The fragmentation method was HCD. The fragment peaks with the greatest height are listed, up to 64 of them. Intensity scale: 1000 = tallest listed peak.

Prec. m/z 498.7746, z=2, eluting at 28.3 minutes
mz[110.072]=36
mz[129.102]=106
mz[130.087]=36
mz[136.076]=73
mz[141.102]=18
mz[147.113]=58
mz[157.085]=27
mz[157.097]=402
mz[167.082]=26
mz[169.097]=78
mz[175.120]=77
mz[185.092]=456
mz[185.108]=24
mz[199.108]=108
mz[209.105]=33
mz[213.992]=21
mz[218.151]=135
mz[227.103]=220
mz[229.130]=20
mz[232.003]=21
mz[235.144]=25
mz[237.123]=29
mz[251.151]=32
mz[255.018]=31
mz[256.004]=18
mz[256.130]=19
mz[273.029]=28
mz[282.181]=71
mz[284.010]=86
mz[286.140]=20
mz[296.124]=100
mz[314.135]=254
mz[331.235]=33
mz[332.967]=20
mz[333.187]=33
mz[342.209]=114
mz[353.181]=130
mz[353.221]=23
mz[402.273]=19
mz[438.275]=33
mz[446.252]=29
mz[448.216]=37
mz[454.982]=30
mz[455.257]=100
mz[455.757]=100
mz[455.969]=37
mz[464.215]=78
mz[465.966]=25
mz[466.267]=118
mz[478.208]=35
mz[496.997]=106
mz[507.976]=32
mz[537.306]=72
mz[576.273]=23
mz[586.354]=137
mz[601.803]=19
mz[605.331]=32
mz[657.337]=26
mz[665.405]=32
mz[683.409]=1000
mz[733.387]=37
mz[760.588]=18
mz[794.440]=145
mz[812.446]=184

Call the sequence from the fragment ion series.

At charge 2+, a precursor m/z of 498.7746 gives a neutral mass of 995.535 Da.

For the y series, read from the C-terminus and start from water plus a proton (19.018):
y1 147.113: +128.095 = K
y2 218.151: +71.038 = A
y3 331.235: +113.084 = L/I
y4 402.273: +71.038 = A
y6 586.354: +184.081 = possibly P + S (order not shown)
y7 683.409: +97.055 = P
y8 812.446: +129.037 = E
From the last y ion to the intact peptide (MH+): 184.10 = possibly P + S (order not shown)

b ladder from the N-terminus, baseline proton = 1.007:
b2 185.092: +184.085 = possibly P + S (order not shown)
b3 314.135: +129.043 = E

What the steps support is {184.085}EP{184.081}ALAK; they leave the rest open. I and L are not distinguished.

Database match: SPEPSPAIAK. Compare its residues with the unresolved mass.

The gap of 184.085 is SP, calculated 184.085.
The gap of 184.081 is SP, calculated 184.085.
Its calculated mass is 995.529 Da, and the precursor gives 995.535.

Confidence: 99%
Assignments: 129.102 [y1-H2O], 130.087 [y1-NH3], 141.102 [PA-CO internal], 147.113 [y1], 157.097 [a2], 167.082 [b2-H2O], 169.097 [PA internal], 185.092 [b2], 199.108 [PE-CO internal], 218.151 [y2], 227.103 [PE internal], 256.130 [SPA internal], 282.181 [PAI internal], 286.140 [a3], 296.124 [b3-H2O], 314.135 [b3], 331.235 [y3], 342.209 [y7²⁺], 353.181 [PSPA internal], 353.221 [PAIA internal], 402.273 [y4], 446.252 [y9-H2O²⁺], 455.257 [y9²⁺], 455.757 [y9²⁺ iso1], 466.267 [PSPAI internal], 537.306 [PSPAIA internal], 586.354 [y6], 665.405 [y7-H2O], 683.409 [y7], 794.440 [y8-H2O], 812.446 [y8]